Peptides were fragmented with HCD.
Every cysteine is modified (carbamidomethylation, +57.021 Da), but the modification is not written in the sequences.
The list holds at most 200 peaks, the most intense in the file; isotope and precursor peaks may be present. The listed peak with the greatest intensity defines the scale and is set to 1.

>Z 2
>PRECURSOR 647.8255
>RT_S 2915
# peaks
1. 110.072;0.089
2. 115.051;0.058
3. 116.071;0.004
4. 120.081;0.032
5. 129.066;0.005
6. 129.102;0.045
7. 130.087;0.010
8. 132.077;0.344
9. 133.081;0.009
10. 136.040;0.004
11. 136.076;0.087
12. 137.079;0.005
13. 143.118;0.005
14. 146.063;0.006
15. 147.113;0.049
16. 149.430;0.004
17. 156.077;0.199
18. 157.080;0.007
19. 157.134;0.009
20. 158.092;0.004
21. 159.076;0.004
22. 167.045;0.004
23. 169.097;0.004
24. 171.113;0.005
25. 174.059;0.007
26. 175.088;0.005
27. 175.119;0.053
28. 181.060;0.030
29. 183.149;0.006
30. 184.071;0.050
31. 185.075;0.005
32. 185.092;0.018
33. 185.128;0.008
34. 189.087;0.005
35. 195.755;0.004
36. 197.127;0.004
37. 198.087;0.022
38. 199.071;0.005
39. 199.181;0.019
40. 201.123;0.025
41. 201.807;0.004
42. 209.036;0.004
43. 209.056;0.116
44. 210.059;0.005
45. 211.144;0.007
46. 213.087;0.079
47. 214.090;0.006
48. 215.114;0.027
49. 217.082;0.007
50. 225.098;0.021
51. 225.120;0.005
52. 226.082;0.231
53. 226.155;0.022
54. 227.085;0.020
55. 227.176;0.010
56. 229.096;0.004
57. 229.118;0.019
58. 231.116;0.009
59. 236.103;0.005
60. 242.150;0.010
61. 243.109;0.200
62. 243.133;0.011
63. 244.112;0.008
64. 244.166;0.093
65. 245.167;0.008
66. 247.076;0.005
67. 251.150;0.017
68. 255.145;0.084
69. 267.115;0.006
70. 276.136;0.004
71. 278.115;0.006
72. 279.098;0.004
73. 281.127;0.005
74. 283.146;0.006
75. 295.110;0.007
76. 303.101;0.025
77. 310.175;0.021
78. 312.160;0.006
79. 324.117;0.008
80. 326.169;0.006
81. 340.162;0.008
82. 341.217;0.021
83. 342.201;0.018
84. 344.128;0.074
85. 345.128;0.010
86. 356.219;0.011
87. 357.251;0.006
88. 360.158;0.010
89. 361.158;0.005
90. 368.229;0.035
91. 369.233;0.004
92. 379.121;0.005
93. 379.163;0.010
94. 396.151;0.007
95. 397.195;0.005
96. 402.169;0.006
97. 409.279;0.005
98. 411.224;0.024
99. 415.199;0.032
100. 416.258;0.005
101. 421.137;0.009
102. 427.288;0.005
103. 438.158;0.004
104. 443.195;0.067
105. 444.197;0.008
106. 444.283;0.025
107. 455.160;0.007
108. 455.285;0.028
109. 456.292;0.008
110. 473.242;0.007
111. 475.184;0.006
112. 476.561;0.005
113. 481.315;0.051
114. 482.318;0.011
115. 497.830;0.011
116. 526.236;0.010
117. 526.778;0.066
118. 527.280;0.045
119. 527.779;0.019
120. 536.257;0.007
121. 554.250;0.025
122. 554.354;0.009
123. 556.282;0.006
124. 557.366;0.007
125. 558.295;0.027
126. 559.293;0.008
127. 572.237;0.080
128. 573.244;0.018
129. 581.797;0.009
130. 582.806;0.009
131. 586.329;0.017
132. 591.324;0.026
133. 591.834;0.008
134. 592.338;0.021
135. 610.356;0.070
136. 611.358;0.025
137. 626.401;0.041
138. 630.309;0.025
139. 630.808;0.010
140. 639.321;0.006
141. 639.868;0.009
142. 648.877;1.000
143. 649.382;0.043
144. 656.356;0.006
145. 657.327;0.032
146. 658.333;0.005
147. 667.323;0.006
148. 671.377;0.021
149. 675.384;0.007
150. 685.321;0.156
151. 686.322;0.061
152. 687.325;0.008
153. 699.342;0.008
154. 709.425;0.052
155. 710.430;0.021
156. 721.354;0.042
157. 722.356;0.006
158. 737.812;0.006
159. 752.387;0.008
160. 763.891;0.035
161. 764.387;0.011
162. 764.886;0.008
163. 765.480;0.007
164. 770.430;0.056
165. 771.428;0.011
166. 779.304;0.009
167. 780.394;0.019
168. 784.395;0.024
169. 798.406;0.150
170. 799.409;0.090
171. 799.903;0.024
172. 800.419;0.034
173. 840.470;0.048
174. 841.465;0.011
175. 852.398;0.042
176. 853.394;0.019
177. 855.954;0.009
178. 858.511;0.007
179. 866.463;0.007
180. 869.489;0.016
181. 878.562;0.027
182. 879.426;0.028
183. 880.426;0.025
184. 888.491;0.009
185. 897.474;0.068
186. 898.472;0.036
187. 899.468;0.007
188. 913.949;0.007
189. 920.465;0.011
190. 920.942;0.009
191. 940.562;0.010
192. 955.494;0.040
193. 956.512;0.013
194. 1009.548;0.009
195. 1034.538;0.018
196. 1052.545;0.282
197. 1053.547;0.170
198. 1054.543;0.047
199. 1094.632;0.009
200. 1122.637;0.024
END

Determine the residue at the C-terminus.
Histidine, H.

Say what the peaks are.
156.077 → y1+ +H
255.145 → y2+ +V
368.229 → y3+ +L
481.315 → y4+ +L
610.356 → y5+ +E
709.425 → y6+ +V
840.470 → y7+ +M
955.494 → y8+ +D
1052.545 → y9+ +P
526.778 → y9++
243.109 → b2+ +NQ
340.162 → b3+ +P
1034.538 → y9-H2O+
581.797 → y10-H2O++
225.098 → b2-H2O+
226.082 → b2-NH3+
438.158 → b4-NH3+
215.114 → a2+
342.201 → internal-VEL
344.128 → internal-PDM
356.219 → internal-ELL
360.158 → internal-MVE
443.195 → internal-PDMV
455.285 → internal-VELL
473.242 → internal-MVEL
475.184 → internal-DMVE
572.237 → internal-PDMVE
685.321 → internal-PDMVEL
110.072 → imm H
157.080 → y1+ iso1
227.085 → b2-NH3+ iso1
244.112 → b2+ iso1
345.128 → internal-PDM iso1
361.158 → internal-MVE iso1
369.233 → y3+ iso1
444.197 → internal-PDMV iso1
456.292 → internal-VELL iso1
482.318 → y4+ iso1
527.280 → y9++ iso1
527.779 → y9++ iso2
573.244 → internal-PDMVE iso1
611.358 → y5+ iso1
686.322 → internal-PDMVEL iso1
687.325 → internal-PDMVEL iso2
710.430 → y6+ iso1
1053.547 → y9+ iso1
1054.543 → y9+ iso2

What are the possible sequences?
NQPDMVELLVH (confidence 99%)

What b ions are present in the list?
b2 and b3.